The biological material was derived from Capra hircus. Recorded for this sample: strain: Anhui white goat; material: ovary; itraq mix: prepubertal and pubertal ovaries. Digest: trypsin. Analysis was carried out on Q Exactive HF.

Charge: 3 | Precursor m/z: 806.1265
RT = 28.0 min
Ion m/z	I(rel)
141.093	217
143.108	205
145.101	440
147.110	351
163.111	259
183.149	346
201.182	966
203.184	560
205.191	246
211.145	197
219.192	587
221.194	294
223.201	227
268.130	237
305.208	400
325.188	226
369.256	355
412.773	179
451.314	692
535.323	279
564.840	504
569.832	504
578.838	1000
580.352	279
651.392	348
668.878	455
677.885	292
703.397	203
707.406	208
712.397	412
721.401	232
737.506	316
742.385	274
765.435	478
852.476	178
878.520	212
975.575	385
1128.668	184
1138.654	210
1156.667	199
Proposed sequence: [+304.2054]-K[+304.2054]SSTGSPTSPLNAEK[+304.2054] (confidence 99%)
Modified residues: an iTRAQ 8-plex tag on the N-terminus, an iTRAQ 8-plex tag on K1 and an iTRAQ 8-plex tag on K15 | Elemental formula: C83[13C]21H178N27[15N]3O34 | Theoretical neutral mass: 2415.3737 Da | Error: -6.6 ppm | Bond coverage: 11 of 14 | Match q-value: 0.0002 | Order not fixed by the main ion series: S3-G5, P7-T8
Fragment matches: 578.84 is b6^2+; 451.31 is y1; 569.83 is b6-18^2+; 765.44 is y4; 668.88 is b8-18^2+; 712.40 is b9-18^2+; 305.21 is tag ion; 975.58 is y6; 369.26 is b1^2+; 651.39 is y3; 737.51 is b1; 677.89 is b8^2+; 535.32 is b5^2+; 580.35 is y2; 721.40 is b9^2+; 878.52 is y5; 1138.65 is b6-18; 1156.67 is b6; 1128.67 is a6; 412.77 is b2^2+